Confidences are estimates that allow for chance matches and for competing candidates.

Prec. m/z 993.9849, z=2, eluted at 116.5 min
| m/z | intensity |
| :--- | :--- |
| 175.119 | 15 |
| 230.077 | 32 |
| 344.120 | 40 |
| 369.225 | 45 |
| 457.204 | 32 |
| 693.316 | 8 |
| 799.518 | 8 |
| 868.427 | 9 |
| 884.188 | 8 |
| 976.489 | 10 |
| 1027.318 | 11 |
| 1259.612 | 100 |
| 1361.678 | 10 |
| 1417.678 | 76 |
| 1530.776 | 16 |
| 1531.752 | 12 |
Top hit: DNNLLGTPGESTEEELLR
Match probability: 90%
Alternatives: none in contention
Modified residues: none | Chemical formula: C82H135N23O34 | Calculated mass: 1985.9542 Da | Intensity explained: 74% | Backbone bonds with an ion: 7 of 17 | Protein's organism: Mus musculus | Neutral mass: 1985.955 Da | Residues whose order the peaks leave open: D1-N2, G6-T7, P8-E10, S11-L17
Fragment matches:
1259.612: y11
1417.678: y13
344.120: b3
230.077: b2
457.204: b4
1530.776: y14
175.119: y1
976.489: y8

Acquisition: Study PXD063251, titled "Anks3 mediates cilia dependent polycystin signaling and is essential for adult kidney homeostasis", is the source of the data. The sample under study is from Mus musculus. Recorded for this sample: strain: Pkd1 flox/flox; Pax8rtTA; TetOCre; material: primary kidney cell culture; extract: anti-Anks3 immunoprecipitate, 75 kDa gel band. Proteins were cut into peptides with trypsin. MS used: Q Exactive Plus.